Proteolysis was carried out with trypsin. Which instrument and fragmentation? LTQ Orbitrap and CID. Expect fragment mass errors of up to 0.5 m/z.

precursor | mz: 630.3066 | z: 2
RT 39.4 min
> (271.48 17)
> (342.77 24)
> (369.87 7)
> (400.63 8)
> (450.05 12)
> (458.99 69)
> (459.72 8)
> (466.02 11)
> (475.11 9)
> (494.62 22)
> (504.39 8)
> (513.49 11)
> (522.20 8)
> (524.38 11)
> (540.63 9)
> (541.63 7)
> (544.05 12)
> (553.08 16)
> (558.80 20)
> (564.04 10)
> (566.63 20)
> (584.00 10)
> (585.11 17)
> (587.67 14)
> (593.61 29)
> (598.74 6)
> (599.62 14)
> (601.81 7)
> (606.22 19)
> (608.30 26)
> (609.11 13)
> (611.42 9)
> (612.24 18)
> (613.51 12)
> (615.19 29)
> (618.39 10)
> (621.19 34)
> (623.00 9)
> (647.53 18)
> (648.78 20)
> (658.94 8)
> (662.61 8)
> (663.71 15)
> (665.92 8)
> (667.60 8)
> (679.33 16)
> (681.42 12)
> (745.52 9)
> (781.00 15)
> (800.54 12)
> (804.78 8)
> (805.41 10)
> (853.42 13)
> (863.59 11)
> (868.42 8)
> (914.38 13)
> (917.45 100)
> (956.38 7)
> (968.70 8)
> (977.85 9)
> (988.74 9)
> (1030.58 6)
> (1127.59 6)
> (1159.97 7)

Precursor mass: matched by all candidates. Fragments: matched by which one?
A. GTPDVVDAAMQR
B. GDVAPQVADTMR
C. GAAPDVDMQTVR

Candidate B.

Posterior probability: 0.99
Assigned peaks:
- y8, 917.45
- y8++, 458.99
- parent-H2O++, 621.19
- b9, 853.42
- y4, 522.20
- y4-H2O, 504.39
- y11++, 601.81